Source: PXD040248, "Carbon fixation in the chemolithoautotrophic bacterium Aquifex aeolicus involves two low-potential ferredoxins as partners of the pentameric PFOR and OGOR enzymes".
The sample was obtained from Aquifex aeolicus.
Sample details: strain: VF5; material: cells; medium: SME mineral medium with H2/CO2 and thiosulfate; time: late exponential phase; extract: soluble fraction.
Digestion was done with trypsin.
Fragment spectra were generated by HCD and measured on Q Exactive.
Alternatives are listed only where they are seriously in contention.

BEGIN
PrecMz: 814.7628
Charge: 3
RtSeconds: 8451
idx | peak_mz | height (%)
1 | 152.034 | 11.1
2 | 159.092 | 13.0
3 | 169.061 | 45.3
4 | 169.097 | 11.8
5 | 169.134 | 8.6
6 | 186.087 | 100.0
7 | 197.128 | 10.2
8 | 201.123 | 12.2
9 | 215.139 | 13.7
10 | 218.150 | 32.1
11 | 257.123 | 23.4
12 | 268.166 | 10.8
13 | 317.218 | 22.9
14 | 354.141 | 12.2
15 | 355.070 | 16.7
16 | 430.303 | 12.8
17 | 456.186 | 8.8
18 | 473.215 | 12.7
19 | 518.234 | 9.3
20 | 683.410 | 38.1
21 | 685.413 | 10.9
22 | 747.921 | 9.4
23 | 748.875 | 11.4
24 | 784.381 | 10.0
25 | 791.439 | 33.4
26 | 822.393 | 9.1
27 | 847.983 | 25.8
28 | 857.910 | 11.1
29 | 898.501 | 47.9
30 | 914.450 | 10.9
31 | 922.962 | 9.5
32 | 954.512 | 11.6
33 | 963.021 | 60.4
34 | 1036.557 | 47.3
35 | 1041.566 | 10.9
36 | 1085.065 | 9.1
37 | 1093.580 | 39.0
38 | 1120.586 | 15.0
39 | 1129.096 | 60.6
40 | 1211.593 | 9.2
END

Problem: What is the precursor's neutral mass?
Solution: Computed: 2441.267 Da. Method: (m/z − 1.00728) × 3.

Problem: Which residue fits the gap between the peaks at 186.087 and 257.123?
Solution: Observed 71.036, residue mass 71.037, matched to alanine (A).

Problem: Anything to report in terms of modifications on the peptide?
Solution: None to report.

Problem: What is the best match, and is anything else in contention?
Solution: GQANFETLSSADRDLFFLLVAK
Match confidence: almost certain

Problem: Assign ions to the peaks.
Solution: 218.150 (y2), 317.218 (y3), 430.303 (y4), 747.921 (y13(2+)), 791.439 (y14(2+)), 847.983 (y15(2+)), 898.501 (y16(2+)), 963.021 (y17(2+)), 1036.557 (y18(2+)), 1093.580 (y19(2+)), 1129.096 (y20(2+)), 186.087 (b2), 257.123 (b3), 518.234 (b5), 201.123 (y2-17), 954.512 (y17-17(2+)), 1085.065 (y19-17(2+)), 1120.586 (y20-17(2+)), 169.061 (b2-17), 354.141 (b4-17), 197.128 (TL-18 internal), 215.139 (TL internal)

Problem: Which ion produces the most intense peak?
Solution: The annotation at m/z 186.087 is b2, which stands for the first 2 residues (GQ), charge 1+.